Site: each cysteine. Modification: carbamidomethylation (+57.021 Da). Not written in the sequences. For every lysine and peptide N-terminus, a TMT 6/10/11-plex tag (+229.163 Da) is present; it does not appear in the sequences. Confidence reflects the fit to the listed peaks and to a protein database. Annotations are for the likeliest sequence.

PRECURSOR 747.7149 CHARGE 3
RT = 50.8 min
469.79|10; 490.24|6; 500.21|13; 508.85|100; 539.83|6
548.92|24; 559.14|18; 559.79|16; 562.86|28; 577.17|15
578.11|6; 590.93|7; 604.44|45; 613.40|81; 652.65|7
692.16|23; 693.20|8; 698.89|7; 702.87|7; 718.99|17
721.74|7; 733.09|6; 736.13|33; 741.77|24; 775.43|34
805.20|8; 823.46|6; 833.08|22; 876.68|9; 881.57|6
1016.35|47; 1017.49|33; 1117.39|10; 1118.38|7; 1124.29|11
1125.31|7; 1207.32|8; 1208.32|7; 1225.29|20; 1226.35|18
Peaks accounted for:
ion	m/z
y2 +NK	490.24
y3 +S	577.17
y4 +D	692.16
y5 +L	805.20
y7 +PN	1016.35
y7^2+	508.85
y8 +T	1117.39
b7^2+	469.79
b8 +W	1124.29
b8^2+	562.86
b9 +T	1225.29
b9^2+	613.40
b11^2+ +PN	718.99
b12^2+ +L	775.43
b13^2+ +D	833.08
b14^2+ +S	876.68
b9-H2O	1207.32
y8^2+ or y3-H2O	559.14
precursor-H2O^3+	741.77
y3 isotope	578.11
y4 isotope	693.20
y7 isotope	1017.49
y8 isotope	1118.38
b8 isotope	1125.31
b9 isotope	1226.35
Plausible peptides: {"LHGDDNGWTPNLDSNK": "99%"}
Molecular formula: C91[13C]8H151N25[15N]2O32 | Calculated monoisotopic mass: 2240.1228 Da | Explained intensity: 74% | Source protein: Neuropilin-2 (Nrp2, O35375) | Protein positions: 311-326 | Precursor neutral mass: 2240.123 Da | Residues the ladder does not order: L1-G7, P10-N11, N15-K16

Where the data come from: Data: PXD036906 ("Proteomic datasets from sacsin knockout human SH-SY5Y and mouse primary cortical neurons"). Sample: Mus musculus. Enzyme used for proteolysis: trypsin. Fragmentation used: CID. The fragment scans are low resolution (about ±0.5 m/z).